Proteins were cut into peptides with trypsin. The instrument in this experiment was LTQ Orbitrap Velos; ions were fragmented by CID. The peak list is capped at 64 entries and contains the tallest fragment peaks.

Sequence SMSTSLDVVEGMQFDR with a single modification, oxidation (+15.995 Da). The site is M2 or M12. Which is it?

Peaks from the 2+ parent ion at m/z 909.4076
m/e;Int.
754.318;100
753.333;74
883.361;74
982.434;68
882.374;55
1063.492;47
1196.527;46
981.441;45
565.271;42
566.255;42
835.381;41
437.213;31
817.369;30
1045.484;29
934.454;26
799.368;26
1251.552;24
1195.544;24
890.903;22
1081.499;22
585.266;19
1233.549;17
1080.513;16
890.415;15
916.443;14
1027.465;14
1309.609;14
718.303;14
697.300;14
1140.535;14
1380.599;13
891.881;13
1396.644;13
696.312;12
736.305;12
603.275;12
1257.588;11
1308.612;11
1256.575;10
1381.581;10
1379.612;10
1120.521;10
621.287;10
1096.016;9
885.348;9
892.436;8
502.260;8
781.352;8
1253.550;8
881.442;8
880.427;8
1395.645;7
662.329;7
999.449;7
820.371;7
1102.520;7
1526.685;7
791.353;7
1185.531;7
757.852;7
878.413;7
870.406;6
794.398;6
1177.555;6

M2 carries the modification: SM(+15.99)STSLDVVEGMQFDR. Placement on M2 fits y6 at 753.333, y7 at 882.374 and y8 at 981.441; placement on M12 does not.

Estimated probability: 99%
Annotation: y3 (437.21), y4 (565.27), y5 (696.31), y6-NH3 (736.31), y6 (753.33), y7 (882.37), y8 (981.44), y9-NH3 (1063.49), y9 (1080.51), y10 (1195.54), b12 (1253.55), y11 (1308.61), y11 isotope (1309.61), b13 (1381.58), y12 (1395.65)